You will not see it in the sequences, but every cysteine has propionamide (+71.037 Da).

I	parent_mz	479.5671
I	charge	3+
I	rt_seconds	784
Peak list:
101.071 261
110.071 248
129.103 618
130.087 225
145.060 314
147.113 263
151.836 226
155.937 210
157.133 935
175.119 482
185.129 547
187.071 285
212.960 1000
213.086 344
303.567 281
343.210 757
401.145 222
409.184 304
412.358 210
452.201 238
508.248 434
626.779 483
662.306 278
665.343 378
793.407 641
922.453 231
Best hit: IAGGSEEGAGQHPAR (prob. 99%)
Modified residues: none | Elemental formula: C58H93N21O22 | Precursor mass error: -0.6 ppm | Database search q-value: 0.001 | Species: Bos taurus | Neutral mass: 1435.679 Da | Order taken from the database: G3-E6, G8-A9, G10-H12, P13-A14
Assignments: 101.071 [imm Q], 110.071 [imm H], 145.060 [int GS], 157.133 [a2], 175.119 [y1], 185.129 [b2], 187.071 [int EG], 343.210 [y3], 626.779 [y13++], 662.306 [y14++], 665.343 [y6], 793.407 [y8], 922.453 [y9]

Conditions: Biological source: Bos taurus. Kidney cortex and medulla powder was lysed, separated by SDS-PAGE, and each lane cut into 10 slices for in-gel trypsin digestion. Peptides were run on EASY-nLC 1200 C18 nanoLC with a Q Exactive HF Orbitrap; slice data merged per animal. Experimental condition: strain: German Holstein; material: kidney cortex and medulla; medium: total mixed ration, 15% crude protein. Proteolysis: trypsin. Which instrument? Q Exactive HF.